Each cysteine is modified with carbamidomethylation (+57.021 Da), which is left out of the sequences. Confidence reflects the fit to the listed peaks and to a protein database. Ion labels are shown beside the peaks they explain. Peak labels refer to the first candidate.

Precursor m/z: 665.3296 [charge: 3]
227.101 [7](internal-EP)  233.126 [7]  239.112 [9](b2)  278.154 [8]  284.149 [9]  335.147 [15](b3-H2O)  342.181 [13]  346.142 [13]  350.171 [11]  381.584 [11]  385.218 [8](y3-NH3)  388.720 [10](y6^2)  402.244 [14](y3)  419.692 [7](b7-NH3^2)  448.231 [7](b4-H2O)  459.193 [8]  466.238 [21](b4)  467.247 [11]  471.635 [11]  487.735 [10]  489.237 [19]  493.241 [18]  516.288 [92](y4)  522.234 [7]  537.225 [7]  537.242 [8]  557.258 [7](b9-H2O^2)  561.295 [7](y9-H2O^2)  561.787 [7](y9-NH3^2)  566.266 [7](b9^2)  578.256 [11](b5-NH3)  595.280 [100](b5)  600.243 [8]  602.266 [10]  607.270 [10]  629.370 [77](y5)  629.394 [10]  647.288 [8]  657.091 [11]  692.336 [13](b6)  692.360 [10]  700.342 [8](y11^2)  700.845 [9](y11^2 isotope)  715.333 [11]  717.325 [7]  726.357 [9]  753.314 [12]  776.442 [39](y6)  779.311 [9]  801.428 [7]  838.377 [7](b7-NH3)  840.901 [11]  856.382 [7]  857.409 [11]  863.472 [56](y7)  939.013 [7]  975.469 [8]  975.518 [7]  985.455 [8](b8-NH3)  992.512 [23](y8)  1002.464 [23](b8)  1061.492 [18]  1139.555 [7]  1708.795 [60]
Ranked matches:
1. THNLEPYFESFINNLR	99%
Modified residues: none | Molecular formula: C91H132N24O27 | Calculated monoisotopic mass: 1992.9694 Da | Precursor error: -1.2 ppm | Matched intensity: 58% | Backbone bonds with an ion: 10 of 15

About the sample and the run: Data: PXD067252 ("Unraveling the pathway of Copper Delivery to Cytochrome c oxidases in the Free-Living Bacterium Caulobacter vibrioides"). Sample organism: Caulobacter vibrioides NA1000. Sample details: strain: NA1000; material: whole cells. Enzyme used for proteolysis: trypsin. MS instrument: timsTOF Pro.